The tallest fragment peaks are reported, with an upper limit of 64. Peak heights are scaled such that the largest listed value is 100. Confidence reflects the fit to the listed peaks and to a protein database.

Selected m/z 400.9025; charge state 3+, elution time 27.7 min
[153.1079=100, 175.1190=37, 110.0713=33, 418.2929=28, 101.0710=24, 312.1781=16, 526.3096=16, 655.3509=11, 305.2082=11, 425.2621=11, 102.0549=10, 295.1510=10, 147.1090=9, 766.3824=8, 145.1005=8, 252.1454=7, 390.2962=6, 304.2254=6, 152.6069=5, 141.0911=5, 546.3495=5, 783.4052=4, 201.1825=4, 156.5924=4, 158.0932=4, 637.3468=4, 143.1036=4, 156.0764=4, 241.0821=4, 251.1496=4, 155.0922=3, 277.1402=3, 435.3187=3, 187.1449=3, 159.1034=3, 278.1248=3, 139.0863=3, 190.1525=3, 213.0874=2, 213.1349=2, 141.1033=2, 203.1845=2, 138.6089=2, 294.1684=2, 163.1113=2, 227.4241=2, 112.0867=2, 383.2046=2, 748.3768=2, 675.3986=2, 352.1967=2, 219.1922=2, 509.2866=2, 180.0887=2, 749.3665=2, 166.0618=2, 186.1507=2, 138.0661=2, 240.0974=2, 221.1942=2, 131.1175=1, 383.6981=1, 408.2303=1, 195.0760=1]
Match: (+304.21)-LQETLHR
Confidence: near certain, 99%
Mods: an iTRAQ 8-plex tag on the N-terminus
Theoretical neutral mass: 1199.6929 Da
Matched intensity: 52%
Cleavages seen: 6 of 6
Residues the ladder does not order: none
Identified fragments: y1 175.1190, y2 312.1781, y2^2+ 156.5924, y3 425.2621, y3^2+ 213.1349, y4 526.3096, y5 655.3509, y6 783.4052, b1 418.2929, b2 546.3495, b3 675.3986, y1-NH3 158.0932, y2-H2O 294.1684, y2-NH3 295.1510, y4-NH3 509.2866, y5-H2O 637.3468, y6-NH3 766.3824, y6-H2O^2+ 383.2046, y6-NH3^2+ 383.6981, int LH 251.1496, int TLH 352.1967, immonium Q 101.0710, immonium E 102.0549, immonium H 110.0713, immonium R-NH3 112.0867

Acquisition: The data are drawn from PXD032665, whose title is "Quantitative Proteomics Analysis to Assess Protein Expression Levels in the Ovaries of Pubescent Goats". Source organism: Capra hircus. Peptides were generated by digestion with trypsin. The data come from Q Exactive HF.